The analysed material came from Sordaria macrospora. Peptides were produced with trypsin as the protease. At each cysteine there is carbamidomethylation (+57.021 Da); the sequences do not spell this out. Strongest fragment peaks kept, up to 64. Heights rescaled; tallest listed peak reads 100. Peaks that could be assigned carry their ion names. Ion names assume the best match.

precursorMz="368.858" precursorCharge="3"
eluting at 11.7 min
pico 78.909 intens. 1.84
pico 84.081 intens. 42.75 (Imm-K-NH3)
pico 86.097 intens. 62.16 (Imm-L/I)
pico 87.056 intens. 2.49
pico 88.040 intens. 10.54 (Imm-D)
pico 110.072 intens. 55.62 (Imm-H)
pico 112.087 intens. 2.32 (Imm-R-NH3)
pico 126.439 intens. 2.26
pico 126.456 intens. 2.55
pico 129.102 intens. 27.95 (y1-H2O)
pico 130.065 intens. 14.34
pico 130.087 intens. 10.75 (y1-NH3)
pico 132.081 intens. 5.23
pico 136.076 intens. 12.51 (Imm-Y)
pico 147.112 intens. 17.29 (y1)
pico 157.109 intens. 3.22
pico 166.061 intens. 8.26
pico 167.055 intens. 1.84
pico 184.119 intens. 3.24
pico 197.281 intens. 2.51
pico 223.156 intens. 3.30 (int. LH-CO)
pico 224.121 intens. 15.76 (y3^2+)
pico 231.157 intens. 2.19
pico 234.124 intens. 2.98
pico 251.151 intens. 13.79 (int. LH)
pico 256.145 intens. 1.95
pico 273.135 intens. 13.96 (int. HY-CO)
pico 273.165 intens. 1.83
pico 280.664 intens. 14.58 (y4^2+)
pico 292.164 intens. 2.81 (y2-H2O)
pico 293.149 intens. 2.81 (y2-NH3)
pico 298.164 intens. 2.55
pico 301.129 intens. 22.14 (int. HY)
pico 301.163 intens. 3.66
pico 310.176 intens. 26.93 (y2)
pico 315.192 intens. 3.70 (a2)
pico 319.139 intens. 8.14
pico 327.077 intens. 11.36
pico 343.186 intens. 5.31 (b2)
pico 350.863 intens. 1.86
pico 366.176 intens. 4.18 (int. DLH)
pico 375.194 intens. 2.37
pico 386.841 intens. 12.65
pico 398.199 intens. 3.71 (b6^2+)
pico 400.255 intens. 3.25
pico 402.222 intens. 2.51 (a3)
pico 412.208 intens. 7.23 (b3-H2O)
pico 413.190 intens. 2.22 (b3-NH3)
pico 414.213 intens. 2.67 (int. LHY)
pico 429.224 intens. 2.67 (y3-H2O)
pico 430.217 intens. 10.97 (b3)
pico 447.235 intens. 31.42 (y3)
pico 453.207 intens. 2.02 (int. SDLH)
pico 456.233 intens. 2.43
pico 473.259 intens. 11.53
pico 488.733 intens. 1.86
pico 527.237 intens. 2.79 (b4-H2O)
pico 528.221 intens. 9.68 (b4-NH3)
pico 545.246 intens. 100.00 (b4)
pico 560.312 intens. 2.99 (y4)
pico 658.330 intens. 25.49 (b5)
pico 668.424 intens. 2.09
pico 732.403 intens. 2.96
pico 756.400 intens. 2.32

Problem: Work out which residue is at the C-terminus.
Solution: K (lysine).

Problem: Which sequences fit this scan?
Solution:
#1 RWSDLHYK [99%]

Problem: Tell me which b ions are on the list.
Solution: b2, b3, b4, b5 and b6.

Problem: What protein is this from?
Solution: 40S ribosomal protein S23 (SMACR_02312, A0A8S8ZYY4), residues 23 to 30.

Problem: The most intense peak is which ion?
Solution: At m/z 545.246 the ion is b4, which denotes the first 4 residues (RWSD), charge 1+.